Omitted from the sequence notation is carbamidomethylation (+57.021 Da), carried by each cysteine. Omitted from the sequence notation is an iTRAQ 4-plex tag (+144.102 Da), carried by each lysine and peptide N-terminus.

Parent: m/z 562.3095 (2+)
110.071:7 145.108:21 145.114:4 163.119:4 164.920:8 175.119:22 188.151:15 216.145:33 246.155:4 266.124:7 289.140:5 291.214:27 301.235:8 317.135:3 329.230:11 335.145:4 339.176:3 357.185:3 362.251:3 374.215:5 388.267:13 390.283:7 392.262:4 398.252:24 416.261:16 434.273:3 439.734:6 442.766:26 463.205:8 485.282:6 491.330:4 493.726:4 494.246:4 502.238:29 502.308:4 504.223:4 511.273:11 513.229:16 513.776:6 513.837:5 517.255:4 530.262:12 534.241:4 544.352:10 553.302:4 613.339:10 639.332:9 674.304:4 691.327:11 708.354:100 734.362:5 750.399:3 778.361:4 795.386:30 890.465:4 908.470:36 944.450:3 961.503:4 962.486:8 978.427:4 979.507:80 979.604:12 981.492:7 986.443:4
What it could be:
* ALSS[Dehydrated]QHQAR	0.90
Monoisotopic mass: 1122.6016 Da; Precursor error: +2.5 ppm; Explained intensity: 58%; Backbone bonds with an ion: 8 of 8; Organism: Mus musculus
Explained peaks:
110.071 7 imm(H)
145.108 21 whole tag
145.114 4 none
163.119 4 none
164.920 8 none
175.119 22 y1
188.151 15 a1
216.145 33 b1
246.155 4 y2
266.124 7 internal QH
289.140 5 none
291.214 27 none
301.235 8 a2
317.135 3 internal S[Dehydrated]QH-18
329.230 11 b2
335.145 4 internal S[Dehydrated]QH
339.176 3 none
357.185 3 y3-17
362.251 3 none
374.215 5 y3
388.267 13 a3
390.283 7 none
392.262 4 none
398.252 24 b3-18
416.261 16 b3
434.273 3 none
439.734 6 b7(2+)
442.766 26 none
463.205 8 internal S[Dehydrated]QHQ
485.282 6 b4
491.330 4 none
493.726 4 none
494.246 4 y4-17
502.238 29 none
502.308 4 none
504.223 4 none
511.273 11 y4
513.229 16 none
513.776 6 none
513.837 5 none
517.255 4 none
530.262 12 none
534.241 4 none
544.352 10 none
553.302 4 parent-18(2+)
613.339 10 b5
639.332 9 y5
674.304 4 none
691.327 11 y6-17
708.354 100 y6
734.362 5 none
750.399 3 b6
778.361 4 y7-17
795.386 30 y7
890.465 4 y8-18
908.470 36 y8
944.450 3 none
961.503 4 none
962.486 8 none
978.427 4 none
979.507 80 none
979.604 12 none
981.492 7 none
986.443 4 none

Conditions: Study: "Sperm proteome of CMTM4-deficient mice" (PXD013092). Sample from Mus musculus. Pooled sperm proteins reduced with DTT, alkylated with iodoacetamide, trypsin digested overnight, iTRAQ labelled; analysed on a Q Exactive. Experimental condition: material: sperm; itraq mix: Cmtm4 knockout and wild type. Protease for the digest: trypsin. The mass spectrometer used for acquisition was Q Exactive.